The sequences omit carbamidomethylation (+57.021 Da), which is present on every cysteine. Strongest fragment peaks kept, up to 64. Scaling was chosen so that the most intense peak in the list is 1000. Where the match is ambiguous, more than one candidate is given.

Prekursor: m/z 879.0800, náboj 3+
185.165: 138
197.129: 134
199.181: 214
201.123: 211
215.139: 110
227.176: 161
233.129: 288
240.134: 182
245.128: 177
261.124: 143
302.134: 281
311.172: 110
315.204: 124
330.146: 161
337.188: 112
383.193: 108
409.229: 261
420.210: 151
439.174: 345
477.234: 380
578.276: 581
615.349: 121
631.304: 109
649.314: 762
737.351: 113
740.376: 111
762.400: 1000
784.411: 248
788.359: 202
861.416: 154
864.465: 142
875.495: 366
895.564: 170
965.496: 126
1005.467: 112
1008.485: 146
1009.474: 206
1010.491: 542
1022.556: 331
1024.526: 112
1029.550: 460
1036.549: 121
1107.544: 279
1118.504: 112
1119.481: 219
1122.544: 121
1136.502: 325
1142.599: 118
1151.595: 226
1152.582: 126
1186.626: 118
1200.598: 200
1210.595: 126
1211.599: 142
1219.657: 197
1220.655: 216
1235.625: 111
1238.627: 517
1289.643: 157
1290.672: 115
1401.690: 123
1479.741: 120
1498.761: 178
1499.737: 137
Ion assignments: 420.210 [y4+] | 477.234 [y5+] | 578.276 [y6+] | 649.314 [y7+] | 762.400 [y8+] | 875.495 [y9+] | 1022.556 [y10+] | 1151.595 [y11+] | 1238.627 [y12+] | 1401.690 [y13+] | 1498.761 [y14+] | 302.134 [b3+] | 788.359 [b7+] | 1136.502 [b10+] | 631.304 [y7-H2O+] | 383.193 [b4-H2O+] | 1118.504 [b10-H2O+] | 1119.481 [b10-NH3+] | 199.181 [internal IL-CO] | 201.123 [internal LS] | 227.176 [internal IL] | 233.129 [internal PY-CO] | 261.124 [internal PY] | 737.351 [internal PYSEFI]
Candidate peptides: {"TAEVNCLSFNPYSEFILATGSADK selected as M+1": "80%", "TAEVNCLSFN[Deamidated]PYSEFILATGSADK": "5%"}

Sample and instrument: Sample species: Homo sapiens. Recorded for this sample: strain: OVISE; material: cultured cells; genotype: ARID1A mutant with tet-inducible wild-type ARID1A; treatment: doxycycline (ARID1A induction); dose: 1 µg/ml; time: 96 h; medium: RPMI 1640 with 10% fetal calf serum. Frag. method: HCD.